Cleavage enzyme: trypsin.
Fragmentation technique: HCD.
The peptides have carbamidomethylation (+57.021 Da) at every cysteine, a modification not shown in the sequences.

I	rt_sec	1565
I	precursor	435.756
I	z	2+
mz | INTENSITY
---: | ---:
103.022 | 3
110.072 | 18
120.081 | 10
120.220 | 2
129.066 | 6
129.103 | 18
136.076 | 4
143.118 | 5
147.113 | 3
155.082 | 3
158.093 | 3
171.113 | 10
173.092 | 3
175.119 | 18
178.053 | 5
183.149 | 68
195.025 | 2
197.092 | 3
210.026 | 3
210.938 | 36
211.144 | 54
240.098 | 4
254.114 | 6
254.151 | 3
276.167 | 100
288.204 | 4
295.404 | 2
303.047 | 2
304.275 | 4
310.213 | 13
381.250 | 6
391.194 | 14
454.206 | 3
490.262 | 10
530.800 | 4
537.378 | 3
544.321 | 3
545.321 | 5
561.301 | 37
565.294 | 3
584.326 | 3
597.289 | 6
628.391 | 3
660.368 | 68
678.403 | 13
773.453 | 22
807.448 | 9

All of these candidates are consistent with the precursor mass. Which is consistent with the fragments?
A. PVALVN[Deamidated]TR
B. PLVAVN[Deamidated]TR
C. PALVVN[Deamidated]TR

Candidate B, PLVAVN[Deamidated]TR. Matched b and y ions stand at 6 for A, 10 for B and 6 for C.

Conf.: very high
Marked peaks:
| m/z | ion |
|---|---|
| 143.118 | internal VA-CO |
| 158.093 | y1-NH3 |
| 171.113 | internal VA |
| 175.119 | y1 |
| 183.149 | a2 |
| 211.144 | b2 |
| 276.167 | y2 |
| 310.213 | b3 |
| 381.250 | b4 |
| 391.194 | y3 |
| 490.262 | y4 |
| 561.301 | y5 |
| 660.368 | y6 |
| 773.453 | y7 |